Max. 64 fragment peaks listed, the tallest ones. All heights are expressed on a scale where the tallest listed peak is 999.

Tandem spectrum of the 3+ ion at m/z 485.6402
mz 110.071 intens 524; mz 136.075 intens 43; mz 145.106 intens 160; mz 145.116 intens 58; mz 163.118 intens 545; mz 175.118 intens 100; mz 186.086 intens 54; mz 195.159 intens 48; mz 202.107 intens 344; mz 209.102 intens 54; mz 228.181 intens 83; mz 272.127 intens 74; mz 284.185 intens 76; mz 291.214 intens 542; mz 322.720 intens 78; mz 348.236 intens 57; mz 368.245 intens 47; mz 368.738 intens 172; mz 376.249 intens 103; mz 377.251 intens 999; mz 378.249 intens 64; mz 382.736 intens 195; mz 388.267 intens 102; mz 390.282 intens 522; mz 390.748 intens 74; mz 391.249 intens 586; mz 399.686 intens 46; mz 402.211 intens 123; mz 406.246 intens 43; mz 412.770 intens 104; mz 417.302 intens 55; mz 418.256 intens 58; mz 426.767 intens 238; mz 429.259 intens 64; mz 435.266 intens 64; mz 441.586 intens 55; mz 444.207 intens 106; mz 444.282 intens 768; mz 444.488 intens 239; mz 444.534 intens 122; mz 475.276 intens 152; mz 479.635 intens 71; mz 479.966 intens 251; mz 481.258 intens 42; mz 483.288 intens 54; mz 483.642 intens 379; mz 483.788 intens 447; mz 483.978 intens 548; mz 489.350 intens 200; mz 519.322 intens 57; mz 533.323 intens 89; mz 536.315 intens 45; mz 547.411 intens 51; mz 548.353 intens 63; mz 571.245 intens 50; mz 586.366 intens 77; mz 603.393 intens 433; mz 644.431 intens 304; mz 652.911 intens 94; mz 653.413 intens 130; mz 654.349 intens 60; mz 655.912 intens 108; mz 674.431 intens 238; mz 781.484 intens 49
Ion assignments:
  291.214 y1 +K(+144.10)
  390.282 y2 +V
  489.350 y3 +V
  603.393 y4 +N
  674.431 y5 +A
  406.246 y6^2+ +H
  417.302 b1 +(+144.10)-K(+144.10)
  644.431 b3 +LN
  322.720 b3^2+
  781.484 b4 +H
  391.249 b4^2+
  426.767 b5^2+ +A
  483.788 b6^2+ +N
  533.323 b7^2+ +V
  586.366 y4-NH3
  382.736 b4-NH3^2+
  418.256 b5-NH3^2+
  475.276 b6-NH3^2+
  479.635 precursor-H2O^3+
  479.966 precursor-NH3^3+
  186.086 int(AN)
  209.102 int(HA)
  110.071 immonium H
  145.106 intact tag
First choice: (+144.10)-K(+144.10)LNHANVVK(+144.10)
Posterior probability: 0.90
Modifications: an iTRAQ 4-plex tag on the N-terminus, an iTRAQ 4-plex tag on K1 and an iTRAQ 4-plex tag on K9
Calculated monoisotopic mass: 1453.9095 Da
Precursor mass error: -7.3 ppm
Neutral mass: 1453.899 Da
Order not shown by the fragments: L2-N3

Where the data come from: Organism(s): Homo sapiens. Experimental condition: strain: HCT116; material: cells; health: colorectal cancer; itraq mix: metastatic clone (116, 117) vs non-metastatic parent clone (114, 115). Proteins were proteolysed with trypsin. Instrument = LTQ Orbitrap Velos.